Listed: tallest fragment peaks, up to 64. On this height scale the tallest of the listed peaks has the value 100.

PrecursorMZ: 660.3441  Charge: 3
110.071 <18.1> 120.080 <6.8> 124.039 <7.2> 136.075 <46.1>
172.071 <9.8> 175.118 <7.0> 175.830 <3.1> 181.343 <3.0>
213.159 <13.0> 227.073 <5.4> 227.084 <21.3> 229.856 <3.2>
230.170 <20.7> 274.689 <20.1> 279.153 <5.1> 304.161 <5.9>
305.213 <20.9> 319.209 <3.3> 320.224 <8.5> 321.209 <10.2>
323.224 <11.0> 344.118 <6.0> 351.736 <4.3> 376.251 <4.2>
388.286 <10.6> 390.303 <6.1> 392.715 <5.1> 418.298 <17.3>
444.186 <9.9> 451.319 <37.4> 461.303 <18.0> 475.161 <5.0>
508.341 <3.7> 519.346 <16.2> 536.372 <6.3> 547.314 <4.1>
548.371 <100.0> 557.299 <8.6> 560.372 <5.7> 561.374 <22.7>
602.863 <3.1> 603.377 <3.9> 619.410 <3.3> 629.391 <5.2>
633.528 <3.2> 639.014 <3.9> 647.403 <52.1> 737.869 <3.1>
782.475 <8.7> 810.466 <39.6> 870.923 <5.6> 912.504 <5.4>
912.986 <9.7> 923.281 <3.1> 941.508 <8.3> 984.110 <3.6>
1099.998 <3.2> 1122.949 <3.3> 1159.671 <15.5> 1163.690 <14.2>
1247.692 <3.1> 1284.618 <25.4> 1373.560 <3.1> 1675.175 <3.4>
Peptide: [+304.2071]-LTQYMDGNGM[+15.9949]PK[+304.2071] (very strong)
Modifications: a TMTpro tag on the N-terminus, oxidation on M10 and a TMTpro tag on K12
Calculated monoisotopic mass: 1978.0149 Da
Intensity explained: 55%
Bond coverage: 8 of 11
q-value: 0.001
Protein's organism: Rattus norvegicus
Measured neutral mass: 1978.010 Da
Peak identities: y1 451.319, y2 548.371, y2²⁺ 274.689, b1 418.298, b2 519.346, b3 647.403, b4 810.466, b5 941.508, b9 1284.618, b3-H2O 629.391, a1 390.303, a3 619.410, a4 782.475, prec-CH4SO³⁺ 639.014, internal GN 172.071, internal DGNG 344.118, immonium Y 136.075, whole tag 305.213

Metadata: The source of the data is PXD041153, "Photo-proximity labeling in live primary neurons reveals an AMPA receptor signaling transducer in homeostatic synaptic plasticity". Sample organism: Rattus norvegicus. Conditions of this sample: material: primary neurons. The peptides result from digestion with trypsin. Recorded on Orbitrap Exploris 480. Charge deconvolution was applied to those fragments whose charge was readable.